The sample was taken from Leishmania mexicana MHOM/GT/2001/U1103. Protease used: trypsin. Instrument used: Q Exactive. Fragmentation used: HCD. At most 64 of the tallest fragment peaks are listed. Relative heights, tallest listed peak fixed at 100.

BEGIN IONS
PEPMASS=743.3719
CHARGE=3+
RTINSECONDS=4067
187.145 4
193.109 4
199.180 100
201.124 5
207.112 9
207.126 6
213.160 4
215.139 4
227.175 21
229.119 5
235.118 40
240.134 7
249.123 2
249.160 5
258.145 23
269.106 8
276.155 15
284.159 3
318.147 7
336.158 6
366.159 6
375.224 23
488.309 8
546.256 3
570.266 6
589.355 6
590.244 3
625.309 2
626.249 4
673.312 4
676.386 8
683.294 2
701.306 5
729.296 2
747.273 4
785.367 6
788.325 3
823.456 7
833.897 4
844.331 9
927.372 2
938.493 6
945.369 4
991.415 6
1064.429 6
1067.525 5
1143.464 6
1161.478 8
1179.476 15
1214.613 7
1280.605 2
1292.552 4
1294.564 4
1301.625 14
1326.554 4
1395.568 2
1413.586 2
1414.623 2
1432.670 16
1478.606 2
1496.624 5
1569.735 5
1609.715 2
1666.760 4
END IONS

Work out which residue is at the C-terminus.
The residue is lysine (K).

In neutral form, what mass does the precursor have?
The expression (m/z − 1.00728) × 3 evaluates to 2227.094 Da.

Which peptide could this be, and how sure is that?
LIYATPHMSFEDFSTIVEK (prob. 99%)

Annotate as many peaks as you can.
187.145 -> int. TI-CO, 199.180 -> a2, 201.124 -> int. VE-CO, 207.126 -> int. PH-CO, 213.160 -> int. IV, 215.139 -> int. TI, 227.175 -> b2, 229.119 -> int. VE, 235.118 -> int. PH, 258.145 -> y2-H2O, 269.106 -> int. HM, 276.155 -> y2, 366.159 -> int. PHM, 375.224 -> y3, 488.309 -> y4, 589.355 -> y5, 676.386 -> y6, 785.367 -> y13^2+, 823.456 -> y7, 833.897 -> y14^2+, 1067.525 -> y9, 1301.625 -> y11, 1432.670 -> y12, 1569.735 -> y13

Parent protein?
Guanine nucleotide-binding protein subunit beta-like protein (LMXM_06_0030, E9AKN1), residues 274 to 292.

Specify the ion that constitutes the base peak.
The ion at m/z 199.180 is a2, corresponding to the first 2 residues (LI), charge 1+, minus CO.